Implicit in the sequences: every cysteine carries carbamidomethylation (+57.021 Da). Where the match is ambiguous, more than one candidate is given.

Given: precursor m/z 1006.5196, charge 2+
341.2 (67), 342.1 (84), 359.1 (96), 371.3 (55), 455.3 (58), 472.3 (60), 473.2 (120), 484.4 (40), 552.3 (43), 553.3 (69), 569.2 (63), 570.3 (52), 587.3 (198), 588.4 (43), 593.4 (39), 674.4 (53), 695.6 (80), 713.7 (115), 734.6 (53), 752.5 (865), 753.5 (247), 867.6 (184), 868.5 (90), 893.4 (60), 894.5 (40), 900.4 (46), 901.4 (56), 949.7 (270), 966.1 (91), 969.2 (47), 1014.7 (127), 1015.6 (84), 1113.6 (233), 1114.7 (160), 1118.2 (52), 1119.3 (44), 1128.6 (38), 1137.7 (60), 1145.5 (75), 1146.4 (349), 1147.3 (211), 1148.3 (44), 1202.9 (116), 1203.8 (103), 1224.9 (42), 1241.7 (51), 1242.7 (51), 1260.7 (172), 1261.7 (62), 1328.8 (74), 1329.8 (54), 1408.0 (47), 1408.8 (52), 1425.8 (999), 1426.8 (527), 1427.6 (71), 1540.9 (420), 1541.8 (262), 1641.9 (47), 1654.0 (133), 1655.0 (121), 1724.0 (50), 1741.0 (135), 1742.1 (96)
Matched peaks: 371.3 [y3 +VPR]; 484.4 [y4 +L]; 695.6 [y6 +PN]; 752.5 [y7 +G]; 867.6 [y8 +D]; 1014.7 [y9 +F]; 1113.6 [y10 +V]; 1241.7 [y11 +Q]; 1328.8 [y12 +S]; 1425.8 [y13 +P]; 713.7 [y13^2+]; 1540.9 [y14 +D]; 1654.0 [y15 +L]; 949.7 [y17^2+ +PF]; 359.1 [b3 +NPF]; 472.3 [b4 +L]; 587.3 [b5 +D]; 1145.5 [b10]; 1260.7 [b11 +D]; 1641.9 [b15]; 1741.0 [b16 +V]; 734.6 [y7-H2O]; 1408.8 [y13-NH3]; 341.2 [b3-H2O]; 342.1 [b3-NH3]; 455.3 [b4-NH3]; 569.2 [b5-H2O]; 1128.6 [b10-NH3]; 1242.7 [b11-H2O]; 1724.0 [b16-NH3]; 588.4 [b5 M+1]; 868.5 [y8 M+1]; 1015.6 [y9 M+1]; 1114.7 [y10 M+1]; 1261.7 [b11 M+1]; 1329.8 [y12 M+1]; 1426.8 [y13 M+1]; 1541.8 [y14 M+1]; 1655.0 [y15 M+1]; 1742.1 [b16 M+1]
First choice: NPFLDPSQVFDGPNLVPR [99%]
Modified residues: none | Elemental formula: C92H138N24O27 | Theoretical neutral mass: 2011.0163 Da | Explained intensity: 75% | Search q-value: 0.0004 | Protein: Solute-binding protein family 5 domain-containing protein (mhp164, Q601N8) | Residues: 321-338 | Taxon: Mesomycoplasma hyopneumoniae

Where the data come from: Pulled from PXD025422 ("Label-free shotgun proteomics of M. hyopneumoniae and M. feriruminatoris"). Species in the dataset: Mesomycoplasma hyopneumoniae 232 and Mycoplasma feriruminatoris. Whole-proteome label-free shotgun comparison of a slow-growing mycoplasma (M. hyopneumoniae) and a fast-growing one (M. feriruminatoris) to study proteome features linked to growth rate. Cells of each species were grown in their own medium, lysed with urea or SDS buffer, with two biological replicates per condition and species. Washed cell pellets lysed in urea or SDS (FASP) buffer, reduced, alkylated, digested with Lys-C then trypsin, C18 desalted; nanoLC C18 120 min gradient on LTQ-Orbitrap Velos Pro, positive DDA top-20 CID. The sample: strain: 232; material: cells; medium: Hayflick medium without glucose with 0.5% sodium pyruvate; time: 48 h growth. Proteins were cut into peptides with trypsin. The instrument in this experiment was LTQ Orbitrap Velos; ions were fragmented by CID. Fragment tolerance: 0.5 m/z.